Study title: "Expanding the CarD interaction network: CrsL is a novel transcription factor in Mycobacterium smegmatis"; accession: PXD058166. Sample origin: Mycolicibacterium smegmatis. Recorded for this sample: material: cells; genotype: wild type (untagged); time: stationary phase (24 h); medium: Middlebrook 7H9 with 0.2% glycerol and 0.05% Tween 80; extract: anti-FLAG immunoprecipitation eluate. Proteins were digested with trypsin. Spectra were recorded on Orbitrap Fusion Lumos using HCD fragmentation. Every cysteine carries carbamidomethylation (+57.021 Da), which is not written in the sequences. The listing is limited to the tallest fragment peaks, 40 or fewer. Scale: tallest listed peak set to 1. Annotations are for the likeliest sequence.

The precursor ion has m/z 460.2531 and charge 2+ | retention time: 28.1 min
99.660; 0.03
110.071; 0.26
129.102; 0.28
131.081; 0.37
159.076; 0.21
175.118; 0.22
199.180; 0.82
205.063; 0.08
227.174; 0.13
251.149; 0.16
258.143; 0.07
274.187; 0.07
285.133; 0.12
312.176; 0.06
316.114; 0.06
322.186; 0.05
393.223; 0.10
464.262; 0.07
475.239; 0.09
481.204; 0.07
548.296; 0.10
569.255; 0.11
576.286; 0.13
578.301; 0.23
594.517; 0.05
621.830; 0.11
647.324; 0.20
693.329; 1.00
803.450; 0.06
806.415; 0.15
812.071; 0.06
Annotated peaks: [(175.118, "y1"), (199.180, "a2"), (227.174, "b2"), (322.186, "y2"), (393.223, "y3"), (464.262, "y4"), (578.301, "y5"), (693.329, "y6"), (806.415, "y7")]
Rank 1: LIDNAAFR (99%)
Modifications: none | Theoretical neutral mass: 918.4923 Da | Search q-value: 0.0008 | Protein's organism: Mycolicibacterium smegmatis | Observed mass: 918.492 Da | Order not shown by the fragments: none